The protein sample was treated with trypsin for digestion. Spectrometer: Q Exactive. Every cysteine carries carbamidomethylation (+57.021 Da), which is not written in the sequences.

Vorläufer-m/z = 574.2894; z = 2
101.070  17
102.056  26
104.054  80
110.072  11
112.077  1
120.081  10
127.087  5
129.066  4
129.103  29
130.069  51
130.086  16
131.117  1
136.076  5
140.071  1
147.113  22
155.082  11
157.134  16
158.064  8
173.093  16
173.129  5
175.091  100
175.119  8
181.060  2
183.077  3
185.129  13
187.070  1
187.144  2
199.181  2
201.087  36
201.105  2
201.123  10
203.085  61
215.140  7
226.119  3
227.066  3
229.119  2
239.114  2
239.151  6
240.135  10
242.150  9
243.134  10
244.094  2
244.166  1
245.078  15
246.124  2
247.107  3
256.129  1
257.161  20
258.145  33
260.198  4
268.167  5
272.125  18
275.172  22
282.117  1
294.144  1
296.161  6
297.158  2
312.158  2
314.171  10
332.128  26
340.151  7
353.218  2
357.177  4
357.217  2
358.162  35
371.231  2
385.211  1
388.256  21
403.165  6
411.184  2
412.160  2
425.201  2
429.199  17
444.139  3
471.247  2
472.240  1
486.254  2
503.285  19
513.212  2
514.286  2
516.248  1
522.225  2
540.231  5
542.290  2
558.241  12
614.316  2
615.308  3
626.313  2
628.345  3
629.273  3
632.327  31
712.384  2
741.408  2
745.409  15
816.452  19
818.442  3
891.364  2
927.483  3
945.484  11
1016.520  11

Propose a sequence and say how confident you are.
MAEAIEDIQK
Reliability: firm

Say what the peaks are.
175.091 (a2) | 104.054 (imm(M)) | 203.085 (b2) | 201.087 (int. AE) | 358.162 (int. IED) | 258.145 (y2-NH3) | 632.327 (y5) | 129.103 (y1-H2O) | 332.128 (b3) | 102.056 (imm(E)) | 147.113 (y1) | 275.172 (y2) | 388.256 (y3) | 257.161 (y2-H2O) | 503.285 (y4) | 816.452 (y7) | 272.125 (int. AEA) | 101.070 (imm(Q)) | 429.199 (int. AIED) | 130.086 (y1-NH3) | 157.134 (int. AI-CO) | 173.093 (int. AE-CO) | 245.078 (int. ED) | 745.409 (y6) | 185.129 (int. AI) | 945.484 (y8) | 1016.520 (y9) | 243.134 (int. IE) | 314.171 (int. EAI) | 201.123 (int. DI-CO) | 242.150 (int. IQ) | 215.140 (int. IE-CO) | 340.151 (int. IED-H2O) | 296.161 (int. EAI-H2O) | 403.165 (b4) | 357.177 (int. DIQ) | 183.077 (int. AE-H2O) | 227.066 (int. ED-H2O) | 927.483 (y8-H2O) | 229.119 (int. DI) | 614.316 (y5-H2O) | 471.247 (int. IEDI) | 486.254 (y4-NH3) | 371.231 (y3-NH3) | 516.248 (b5) | 385.211 (int. AEAI)

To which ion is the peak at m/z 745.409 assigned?
Assignment for m/z 745.409: y6, i.e. the last 6 residues (IEDIQK), charge 1+.

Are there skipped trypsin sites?
None were missed.

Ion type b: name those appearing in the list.
b2, b3, b4 and b5.